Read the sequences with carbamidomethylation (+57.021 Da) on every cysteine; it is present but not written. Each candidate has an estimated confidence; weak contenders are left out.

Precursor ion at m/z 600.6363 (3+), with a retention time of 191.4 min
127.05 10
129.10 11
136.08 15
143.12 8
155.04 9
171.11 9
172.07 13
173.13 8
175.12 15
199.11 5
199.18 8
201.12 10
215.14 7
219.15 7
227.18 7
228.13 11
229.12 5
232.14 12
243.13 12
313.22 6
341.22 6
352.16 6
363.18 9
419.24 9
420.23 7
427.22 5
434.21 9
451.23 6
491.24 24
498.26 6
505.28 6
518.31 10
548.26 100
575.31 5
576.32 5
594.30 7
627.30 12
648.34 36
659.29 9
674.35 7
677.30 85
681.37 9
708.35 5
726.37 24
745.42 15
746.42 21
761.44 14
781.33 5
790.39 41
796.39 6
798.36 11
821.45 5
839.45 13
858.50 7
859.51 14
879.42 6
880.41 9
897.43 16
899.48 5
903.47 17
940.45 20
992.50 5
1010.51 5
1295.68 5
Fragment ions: 175.12 y1, 232.14 y2, 363.18 y3, 434.21 y4, 491.24 y5, 548.26 y6, 677.30 y7, 790.39 y8, 903.47 y9, 172.07 b2, 798.36 b8, 897.43 b9, 1010.51 b10, 659.29 y7-H2O, 155.04 b2-NH3, 352.16 b4-H2O, 451.23 b5-H2O, 781.33 b8-NH3, 879.42 b9-H2O, 880.41 b9-NH3, 992.50 b10-H2O, 171.11 PT-CO internal, 173.13 TV-CO internal, 199.11 PT internal, 199.18 LL-CO internal, 201.12 TV internal, 215.14 LE-CO internal, 227.18 LL internal, 229.12 VE internal, 243.13 LE internal, 427.22 PTVE internal, 498.26 PTVEA internal, 627.30 PTVEAE internal
Proposed peptides:
- GNPTVEAEVLLEGGAMGR - confident
Mods: none | Formula: C75H126N22O27S | Monoisotopic mass: 1798.8883 Da | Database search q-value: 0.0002 | Precursor neutral mass: 1798.887 Da

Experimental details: Enzyme: trypsin. Which instrument and fragmentation? Q Exactive and HCD.